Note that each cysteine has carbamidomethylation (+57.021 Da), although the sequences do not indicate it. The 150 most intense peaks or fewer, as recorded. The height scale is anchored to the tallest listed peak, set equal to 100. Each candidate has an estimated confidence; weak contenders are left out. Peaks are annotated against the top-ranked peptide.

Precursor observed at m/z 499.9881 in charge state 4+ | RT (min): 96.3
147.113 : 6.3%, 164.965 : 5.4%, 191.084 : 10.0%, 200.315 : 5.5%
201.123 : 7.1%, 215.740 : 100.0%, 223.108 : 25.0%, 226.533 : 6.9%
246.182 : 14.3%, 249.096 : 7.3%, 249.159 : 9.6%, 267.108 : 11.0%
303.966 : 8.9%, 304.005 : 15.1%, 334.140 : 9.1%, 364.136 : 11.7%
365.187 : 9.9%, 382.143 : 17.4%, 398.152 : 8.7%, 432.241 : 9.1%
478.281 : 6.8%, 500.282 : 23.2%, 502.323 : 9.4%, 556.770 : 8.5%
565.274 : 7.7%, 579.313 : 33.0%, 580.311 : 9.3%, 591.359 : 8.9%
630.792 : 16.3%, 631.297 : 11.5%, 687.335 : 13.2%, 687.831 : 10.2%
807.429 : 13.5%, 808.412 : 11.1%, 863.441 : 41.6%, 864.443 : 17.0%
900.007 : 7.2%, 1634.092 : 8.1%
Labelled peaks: 147.113 is y1, 863.441 is y7, 565.274 is y9++, 630.792 is y10++, 687.335 is y11++, 382.143 is b3, 364.136 is b3-H2O, 191.084 is a2, 631.297 is y10++ 13C, 687.831 is y11++ 13C, 864.443 is y7 13C
Proposed sequence: MSYLELMEHPFFTSHK
Probability: 90%
Next best: none
Formula: C92H133N21O25S2
Matched intensity: 29%
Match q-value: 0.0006
From protein: mitogen-activated protein kinase kinase (MAP2K3, A4IFH7)
Protein's organism: Bos taurus
Observed mass: 1995.923 Da

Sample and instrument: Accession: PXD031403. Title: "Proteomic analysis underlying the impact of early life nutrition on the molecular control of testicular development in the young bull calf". Organism: Bos taurus. Sample details: material: testes parenchyma. The proteins underwent trypsin digestion. Which instrument and fragmentation? Q Exactive and HCD.